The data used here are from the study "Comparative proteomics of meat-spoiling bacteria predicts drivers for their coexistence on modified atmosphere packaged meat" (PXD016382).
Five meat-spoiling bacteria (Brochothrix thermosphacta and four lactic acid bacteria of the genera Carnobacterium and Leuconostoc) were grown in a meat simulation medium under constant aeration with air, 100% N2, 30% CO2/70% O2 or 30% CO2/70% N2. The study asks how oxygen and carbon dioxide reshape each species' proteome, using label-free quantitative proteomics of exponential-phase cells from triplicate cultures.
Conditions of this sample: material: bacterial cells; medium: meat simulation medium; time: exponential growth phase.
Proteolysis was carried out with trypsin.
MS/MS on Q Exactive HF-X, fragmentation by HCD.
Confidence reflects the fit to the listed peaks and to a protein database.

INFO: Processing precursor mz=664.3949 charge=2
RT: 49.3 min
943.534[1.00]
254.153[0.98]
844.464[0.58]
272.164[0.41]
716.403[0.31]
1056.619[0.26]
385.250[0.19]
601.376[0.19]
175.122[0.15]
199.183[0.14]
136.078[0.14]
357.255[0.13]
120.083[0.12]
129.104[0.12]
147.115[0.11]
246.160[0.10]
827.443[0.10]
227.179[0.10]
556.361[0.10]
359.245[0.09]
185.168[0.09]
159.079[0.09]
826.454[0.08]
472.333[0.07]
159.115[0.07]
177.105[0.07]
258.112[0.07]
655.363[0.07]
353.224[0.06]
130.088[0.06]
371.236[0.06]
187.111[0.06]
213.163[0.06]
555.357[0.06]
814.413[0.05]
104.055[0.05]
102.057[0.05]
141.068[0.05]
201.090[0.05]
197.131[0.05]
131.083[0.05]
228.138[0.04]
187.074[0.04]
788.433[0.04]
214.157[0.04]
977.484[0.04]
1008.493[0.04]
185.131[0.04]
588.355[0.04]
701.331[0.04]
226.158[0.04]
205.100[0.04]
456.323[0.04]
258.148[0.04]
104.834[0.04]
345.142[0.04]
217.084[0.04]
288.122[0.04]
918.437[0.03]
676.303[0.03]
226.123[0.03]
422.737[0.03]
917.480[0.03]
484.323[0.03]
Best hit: GTLIVQDEIIAR, confident, 99%
Molecular formula: C58H102N16O19 | Monoisotopic mass: 1326.7507 Da | Precursor error: +18.5 ppm | Bonds covered: 10 of 11 | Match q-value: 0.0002 | Residues whose order the peaks leave open: G1-T2
Marked peaks: y1 175.122 | y2 246.160 | y3 359.245 | y4 472.333 | y5 601.376 | y6 716.403 | y7 844.464 | y7 2+ 422.737 | y8 943.534 | y9 1056.619 | b2 159.079 | b3 272.164 | b4 385.250 | b5 484.323 | y7-H2O 826.454 | y7-NH3 827.443 | b2-H2O 141.068 | b3-H2O 254.153 | a2 131.083 | a4 357.255 | a5 456.323 | IA internal 185.131 | IV-CO internal 185.168 | LI-CO internal 199.183 | IV internal 213.163 | LI internal 227.179 | VQ internal 228.138 | Imm-E 102.057